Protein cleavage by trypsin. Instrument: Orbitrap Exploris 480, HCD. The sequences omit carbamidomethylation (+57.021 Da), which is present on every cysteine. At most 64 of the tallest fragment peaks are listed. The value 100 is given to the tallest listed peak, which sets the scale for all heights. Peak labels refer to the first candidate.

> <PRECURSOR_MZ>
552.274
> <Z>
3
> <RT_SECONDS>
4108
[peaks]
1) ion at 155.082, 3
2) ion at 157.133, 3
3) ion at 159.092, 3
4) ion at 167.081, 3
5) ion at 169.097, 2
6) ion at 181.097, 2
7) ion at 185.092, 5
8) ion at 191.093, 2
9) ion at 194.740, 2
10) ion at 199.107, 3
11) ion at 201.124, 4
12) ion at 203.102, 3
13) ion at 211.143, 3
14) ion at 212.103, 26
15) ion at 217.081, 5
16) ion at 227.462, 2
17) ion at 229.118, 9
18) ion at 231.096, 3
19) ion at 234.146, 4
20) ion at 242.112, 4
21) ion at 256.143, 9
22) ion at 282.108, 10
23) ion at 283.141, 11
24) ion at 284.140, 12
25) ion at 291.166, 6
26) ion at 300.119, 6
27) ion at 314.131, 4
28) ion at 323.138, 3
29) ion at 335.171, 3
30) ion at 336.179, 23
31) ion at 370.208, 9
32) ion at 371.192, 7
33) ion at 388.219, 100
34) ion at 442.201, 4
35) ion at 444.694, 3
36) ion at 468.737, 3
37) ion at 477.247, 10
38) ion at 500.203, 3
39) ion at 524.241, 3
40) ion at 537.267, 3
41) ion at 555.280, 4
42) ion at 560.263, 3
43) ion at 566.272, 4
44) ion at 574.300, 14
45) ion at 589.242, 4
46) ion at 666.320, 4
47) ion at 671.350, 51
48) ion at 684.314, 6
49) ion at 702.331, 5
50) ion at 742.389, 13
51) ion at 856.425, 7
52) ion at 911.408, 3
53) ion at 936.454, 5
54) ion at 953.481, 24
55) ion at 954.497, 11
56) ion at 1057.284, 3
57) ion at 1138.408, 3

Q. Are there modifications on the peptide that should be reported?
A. No reportable modification.

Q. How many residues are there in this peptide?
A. It has 16 residues.

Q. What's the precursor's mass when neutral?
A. Computed: 1653.800 Da. Method: (m/z − 1.00728) × 3.

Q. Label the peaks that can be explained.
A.
- int(PG), 155.082
- W immonium, 159.092
- int(AP), 169.097
- int(TT-H2O), 185.092
- int(ID-CO), 201.124
- int(TT), 203.102
- int(PN), 212.103
- int(DT), 217.081
- int(ID), 229.118
- int(TE), 231.096
- y2, 234.146
- int(PGS), 242.112
- int(PW-CO), 256.143
- int(PNA), 283.141
- int(PW), 284.140
- y3, 291.166
- y6^2+, 336.179
- y4-H2O, 370.208
- b4, 371.192
- y4, 388.219
- y9-NH3^2+, 468.737
- y9^2+, 477.247
- b6-H2O, 555.280
- int(PNAPW), 566.272
- y5, 574.300
- y6, 671.350
- b7-H2O, 684.314
- b7, 702.331
- y7, 742.389
- y8, 856.425
- y9-NH3, 936.454
- y9, 953.481

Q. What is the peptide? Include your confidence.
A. AAIDTTEPNAPWPGSK
Reliability: confident

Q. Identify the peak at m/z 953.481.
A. The peak at m/z 953.481 belongs to y9, i.e. the last 9 residues (PNAPWPGSK), charge 1+.

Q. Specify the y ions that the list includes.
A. y2, y3, y4, y5, y6, y7, y8 and y9.